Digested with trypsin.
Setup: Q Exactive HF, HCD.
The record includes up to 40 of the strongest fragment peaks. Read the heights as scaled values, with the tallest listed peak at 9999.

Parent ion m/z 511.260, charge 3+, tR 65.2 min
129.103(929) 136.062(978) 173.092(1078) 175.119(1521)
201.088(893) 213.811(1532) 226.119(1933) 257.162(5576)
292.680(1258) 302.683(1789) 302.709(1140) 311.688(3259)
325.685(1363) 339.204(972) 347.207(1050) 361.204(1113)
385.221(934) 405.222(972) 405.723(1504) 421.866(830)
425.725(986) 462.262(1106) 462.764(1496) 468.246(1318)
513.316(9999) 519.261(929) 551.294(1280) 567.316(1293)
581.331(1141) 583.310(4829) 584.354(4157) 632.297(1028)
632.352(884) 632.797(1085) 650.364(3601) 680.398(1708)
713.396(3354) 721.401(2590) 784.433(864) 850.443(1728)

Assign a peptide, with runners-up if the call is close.
#1 ERVPS[Phospho]VAEAPQLR | 99%

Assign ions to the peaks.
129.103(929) [?] 136.062(978) [?] 173.092(1078) [internal AE-CO] 175.119(1521) [y1]
201.088(893) [internal AE] 213.811(1532) [?] 226.119(1933) [internal PQ] 257.162(5576) [y4(2+)]
292.680(1258) [y5(2+)] 302.683(1789) [?] 302.709(1140) [?] 311.688(3259) [?]
325.685(1363) [b6-H3PO4(2+)] 339.204(972) [internal PQL] 347.207(1050) [?] 361.204(1113) [b7-H3PO4(2+)]
385.221(934) [b3] 405.222(972) [?] 405.723(1504) [?] 421.866(830) [?]
425.725(986) [b8-H3PO4(2+)] 462.262(1106) [?] 462.764(1496) [?] 468.246(1318) [y12(3+)]
513.316(9999) [y4] 519.261(929) [?] 551.294(1280) [b5-H3PO4] 567.316(1293) [?]
581.331(1141) [?] 583.310(4829) [?] 584.354(4157) [y5] 632.297(1028) [?]
632.352(884) [?] 632.797(1085) [?] 650.364(3601) [b6-H3PO4] 680.398(1708) [?]
713.396(3354) [y6] 721.401(2590) [b7-H3PO4] 784.433(864) [y7] 850.443(1728) [b8-H3PO4]